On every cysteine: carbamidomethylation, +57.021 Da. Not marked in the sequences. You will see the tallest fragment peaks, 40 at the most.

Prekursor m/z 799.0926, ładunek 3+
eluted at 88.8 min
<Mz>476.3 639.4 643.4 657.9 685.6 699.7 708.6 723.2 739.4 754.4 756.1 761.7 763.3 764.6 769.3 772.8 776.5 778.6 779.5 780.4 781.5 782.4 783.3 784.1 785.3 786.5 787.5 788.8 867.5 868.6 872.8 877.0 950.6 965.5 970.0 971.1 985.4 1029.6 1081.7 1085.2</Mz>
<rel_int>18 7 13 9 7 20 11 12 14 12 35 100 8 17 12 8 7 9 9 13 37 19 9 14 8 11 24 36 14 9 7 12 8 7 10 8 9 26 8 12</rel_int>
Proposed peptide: IPQGTFSNLENLTLLDLQHNK [60%]
Annotation:
639.4 y5
754.4 y6
867.5 y7
1081.7 y9
761.7 y20^3+
657.9 b12^2+
708.6 b13^2+
756.1 b14-H2O^2+
868.6 y7 13C

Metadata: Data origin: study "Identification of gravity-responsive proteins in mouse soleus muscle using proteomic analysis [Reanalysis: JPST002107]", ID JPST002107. The sample comes from Mus musculus. The digestion used trypsin. Which instrument? LTQ Orbitrap Elite. Fragment m/z values are accurate only to about 0.5.